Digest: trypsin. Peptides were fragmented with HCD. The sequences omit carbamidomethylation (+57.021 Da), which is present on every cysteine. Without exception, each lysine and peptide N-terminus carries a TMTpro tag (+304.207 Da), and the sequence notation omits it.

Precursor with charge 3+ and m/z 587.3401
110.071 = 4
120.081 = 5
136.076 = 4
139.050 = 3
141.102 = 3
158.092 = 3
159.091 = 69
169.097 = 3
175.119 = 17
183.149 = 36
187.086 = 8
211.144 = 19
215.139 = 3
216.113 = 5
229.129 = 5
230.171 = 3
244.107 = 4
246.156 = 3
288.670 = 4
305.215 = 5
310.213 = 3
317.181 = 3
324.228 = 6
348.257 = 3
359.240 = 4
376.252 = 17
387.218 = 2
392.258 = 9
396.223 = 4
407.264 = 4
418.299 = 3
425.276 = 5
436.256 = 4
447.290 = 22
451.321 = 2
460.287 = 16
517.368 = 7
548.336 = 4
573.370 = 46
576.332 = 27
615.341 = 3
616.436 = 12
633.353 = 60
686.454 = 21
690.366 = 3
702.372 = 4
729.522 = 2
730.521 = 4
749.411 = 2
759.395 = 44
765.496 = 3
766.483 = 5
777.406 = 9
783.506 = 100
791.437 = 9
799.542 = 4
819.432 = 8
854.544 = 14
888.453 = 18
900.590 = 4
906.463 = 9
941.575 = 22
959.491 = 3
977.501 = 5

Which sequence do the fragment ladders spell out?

The precursor ion (m/z 587.3401, charge 3+) has a neutral mass of 1758.998 Da.

With water plus a proton (19.018) as the starting point, the y ladder from the C-terminus reads:
y1 175.119: +156.101 = R
y2 246.156: +71.037 = A
y3 359.240: +113.084 = L/I
y4 460.287: +101.047 = T
y5 573.370: +113.083 = L/I
y6 686.454: +113.084 = L/I
y7 783.506: +97.052 = P
y8 854.544: +71.038 = A
y9 941.575: +87.031 = S
Last y ion to MH+: 818.43 = residues left unassigned

The b ions, taken from the N-terminus, build up from a proton (1.007):
b1 376.252: +375.245 = A with the terminal +304.21
b2 447.290: +71.038 = A
b3 576.332: +129.042 = E
b4 633.353: +57.021 = G
b5 819.432: +186.079 = W
b6 906.463: +87.031 = S
b7 977.501: +71.038 = A

The matching sequence is AAEGWSAPILTLAR, which has a calculated mass of 1758.995 Da. The masses do not tell L from I, so that choice is not read from the ladders.

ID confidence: 0.99
Peak annotations:
175.119	y(1)+
246.156	y(2)+
359.240	y(3)+
460.287	y(4)+
573.370	y(5)+
686.454	y(6)+
783.506	y(7)+
392.258	y(7)++
854.544	y(8)+
941.575	y(9)+
376.252	b(1)+
447.290	b(2)+
576.332	b(3)+
633.353	b(4)+
819.432	b(5)+
906.463	b(6)+
977.501	b(7)+
158.092	y(1)-NH3+
229.129	y(2)-NH3+
765.496	y(7)-H2O+
766.483	y(7)-NH3+
615.341	b(4)-H2O+
888.453	b(6)-H2O+
959.491	b(7)-H2O+
348.257	a(1)+
548.336	a(3)+
791.437	a(5)+
141.102	int AP-CO
169.097	int AP
183.149	int PI-CO
211.144	int PI
215.139	int LT
216.113	int GW-CO
244.107	int GW
324.228	int PIL
425.276	int PILT
159.091	Imm-W
305.215	whole tag